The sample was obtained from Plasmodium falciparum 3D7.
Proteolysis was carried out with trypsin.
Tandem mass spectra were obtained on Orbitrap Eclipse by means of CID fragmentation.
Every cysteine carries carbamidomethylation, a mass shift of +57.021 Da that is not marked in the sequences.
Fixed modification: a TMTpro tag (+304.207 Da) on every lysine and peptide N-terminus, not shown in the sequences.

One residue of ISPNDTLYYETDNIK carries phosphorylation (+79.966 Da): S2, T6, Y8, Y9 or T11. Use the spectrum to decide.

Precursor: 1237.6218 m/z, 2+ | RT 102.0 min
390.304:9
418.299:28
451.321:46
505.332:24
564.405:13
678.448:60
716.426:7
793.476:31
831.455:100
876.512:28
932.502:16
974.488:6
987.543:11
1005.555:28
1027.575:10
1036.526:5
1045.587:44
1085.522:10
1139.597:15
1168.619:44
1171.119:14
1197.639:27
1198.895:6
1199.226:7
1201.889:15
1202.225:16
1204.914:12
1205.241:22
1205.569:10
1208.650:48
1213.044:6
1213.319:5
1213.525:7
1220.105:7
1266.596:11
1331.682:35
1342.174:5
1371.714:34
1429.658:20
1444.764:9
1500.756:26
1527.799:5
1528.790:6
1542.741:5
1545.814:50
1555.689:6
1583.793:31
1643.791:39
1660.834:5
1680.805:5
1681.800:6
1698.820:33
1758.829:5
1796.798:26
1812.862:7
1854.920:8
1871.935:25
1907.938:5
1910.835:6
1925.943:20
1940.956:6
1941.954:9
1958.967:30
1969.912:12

Checked against y(5) at 974.488, b(9) at 1371.714 and b(10) at 1500.756: T11 fits, no fit for Y9. A modification at T11 accounts for b(8) at 1208.650, b(9) at 1371.714 and b(10) at 1500.756, whereas one at Y8 does not. Localization to T11 is in line with b(7) at 1045.587, b(8) at 1208.650 and b(9) at 1371.714; localization to T6 is not. The modified site is T11, giving ISPNDTLYYET(ph)DNIK.

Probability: 99%
Matched peaks: y(1) 451.321; y(2) 564.405; y(3) 678.448; y(4) 793.476; y(5) 974.488; y(7) 1266.596; y(8) 1429.658; y(9) 1542.741; y(10) 1643.791; y(11) 1758.829; y(13) 1969.912; b(1) 418.299; b(2) 505.332; b(4) 716.426; b(5) 831.455; b(6) 932.502; b(7) 1045.587; b(8) 1208.650; b(9) 1371.714; b(10) 1500.756; b(12) 1796.798; b(13) 1910.835; y(5)-H3PO4 876.512; y(6)-H3PO4 1005.555; y(6)-H2O 1085.522; y(7)-H3PO4 1168.619; y(8)-H3PO4 1331.682; y(9)-H3PO4 1444.764; y(10)-H3PO4 1545.814; y(11)-H3PO4 1660.834; y(13)-H3PO4 1871.935; y(14)-H3PO4 1958.967; b(7)-H2O 1027.575; b(11)-H3PO4 1583.793; b(12)-H3PO4 1698.820; b(13)-H3PO4 1812.862; b(14)-H3PO4 1925.943; a(1) 390.304